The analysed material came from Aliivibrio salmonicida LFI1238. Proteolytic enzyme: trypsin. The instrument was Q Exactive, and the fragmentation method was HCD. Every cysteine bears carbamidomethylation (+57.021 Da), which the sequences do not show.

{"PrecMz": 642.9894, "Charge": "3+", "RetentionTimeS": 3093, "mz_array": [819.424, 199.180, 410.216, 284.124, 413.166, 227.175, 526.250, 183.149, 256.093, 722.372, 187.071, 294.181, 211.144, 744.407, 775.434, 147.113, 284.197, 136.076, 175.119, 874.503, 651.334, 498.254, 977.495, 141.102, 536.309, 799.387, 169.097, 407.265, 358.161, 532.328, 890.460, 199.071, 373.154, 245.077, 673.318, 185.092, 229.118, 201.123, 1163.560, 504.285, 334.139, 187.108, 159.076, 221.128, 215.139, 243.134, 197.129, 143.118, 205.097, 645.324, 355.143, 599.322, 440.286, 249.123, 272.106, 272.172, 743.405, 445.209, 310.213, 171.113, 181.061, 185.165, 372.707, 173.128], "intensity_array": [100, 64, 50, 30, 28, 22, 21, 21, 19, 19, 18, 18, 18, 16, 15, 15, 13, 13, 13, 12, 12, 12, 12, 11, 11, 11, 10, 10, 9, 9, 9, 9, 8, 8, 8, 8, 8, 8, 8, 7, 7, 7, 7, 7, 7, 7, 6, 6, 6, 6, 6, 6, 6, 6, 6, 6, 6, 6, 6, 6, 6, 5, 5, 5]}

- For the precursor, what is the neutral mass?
  1925.946 Da; that is (m/z − 1.00728) times 3.

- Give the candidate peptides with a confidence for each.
  IIGMTTFGESAPADELFK, probability 99%

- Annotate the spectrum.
  147.113 (y1 +K) | 294.181 (y2 +F) | 407.265 (y3 +L) | 536.309 (y4 +E) | 651.334 (y5 +D) | 722.372 (y6 +A) | 819.424 (y7 +P) | 410.216 (y7^2) | 890.460 (y8 +A) | 977.495 (y9 +S) | 1163.560 (y11 +GE) | 227.175 (b2 +II) | 284.197 (b3 +G) | 599.322 (b6-H2O) | 199.180 (a2) | 141.102 (internal AP-CO) | 143.118 (internal IG-CO) | 159.076 (internal SA) | 169.097 (internal AP) | 171.113 (internal IG) | 187.071 (internal GE) | 205.097 (internal FG) | 215.139 (internal EL-CO) | 221.128 (internal TF-CO) | 243.134 (internal EL) | 245.077 (internal DE) | 249.123 (internal TF) | 284.124 (internal PAD) | 334.139 (internal FGE) | 358.161 (internal DEL) | 413.166 (internal PADE) | 526.250 (internal PADEL) | 673.318 (internal PADELF)

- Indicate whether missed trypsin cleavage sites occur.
  Zero missed sites.

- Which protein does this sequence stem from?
  Transketolase (tktA, B6EMW0), residues 630 to 647.